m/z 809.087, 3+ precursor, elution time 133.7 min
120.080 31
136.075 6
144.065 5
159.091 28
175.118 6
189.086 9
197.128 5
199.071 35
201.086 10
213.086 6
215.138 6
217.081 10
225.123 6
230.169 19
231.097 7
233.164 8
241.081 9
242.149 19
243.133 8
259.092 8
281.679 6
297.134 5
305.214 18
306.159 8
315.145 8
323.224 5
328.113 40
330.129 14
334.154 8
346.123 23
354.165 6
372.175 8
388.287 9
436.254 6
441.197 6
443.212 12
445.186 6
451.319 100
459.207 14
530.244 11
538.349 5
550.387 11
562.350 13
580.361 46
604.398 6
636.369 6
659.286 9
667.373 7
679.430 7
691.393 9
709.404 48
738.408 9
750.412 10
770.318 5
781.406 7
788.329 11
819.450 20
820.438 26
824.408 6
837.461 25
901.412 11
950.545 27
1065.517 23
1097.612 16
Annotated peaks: 120.08 -> imm(F); 159.09 -> imm(W); 189.09 -> a2; 199.07 -> b2-H2O; 201.09 -> internal AE; 213.09 -> internal TE-H2O; 215.14 -> internal EL-CO; 217.08 -> b2; 225.12 -> internal EL-H2O; 231.10 -> internal TE; 241.08 -> internal EE-H2O; 242.15 -> internal LQ; 243.13 -> internal EL; 259.09 -> internal EE; 281.68 -> y2-H2O 2+; 305.21 -> whole tag; 306.16 -> internal WF-CO; 315.15 -> internal QW; 328.11 -> b3-H2O; 330.13 -> internal AEE; 334.15 -> internal WF; 346.12 -> b3; 354.17 -> internal EEL-H2O; 372.18 -> internal EEL; 441.20 -> b4-H2O; 443.21 -> internal ELAE; 451.32 -> y1; 459.21 -> b4; 530.24 -> b5; 562.35 -> y2-H2O; 580.36 -> y2; 659.29 -> b6; 691.39 -> y3-H2O; 709.40 -> y3; 770.32 -> b7-H2O; 788.33 -> b7; 819.45 -> y4-H2O; 820.44 -> y4-NH3; 837.46 -> y4; 901.41 -> b8; 950.55 -> y5; 1097.61 -> y6
Matches:
* DTELAEELLQWFLQEEK[TMTpro] (0.99)
Molecular formula: C104[13C]7H170N22[15N]2O36 | Theoretical neutral mass: 2424.2385 Da | Cleavages seen: 13 of 16 | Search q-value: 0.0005 | Residues the ladder does not order: D1-T2, L9-W11

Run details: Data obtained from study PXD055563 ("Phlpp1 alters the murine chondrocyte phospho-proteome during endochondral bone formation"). The sample originates from Mus musculus. Conditions of this sample: material: chondrocytes; extract: total protein (unenriched); fraction: 12. Digest: trypsin. The measurements were made on Orbitrap Fusion Lumos.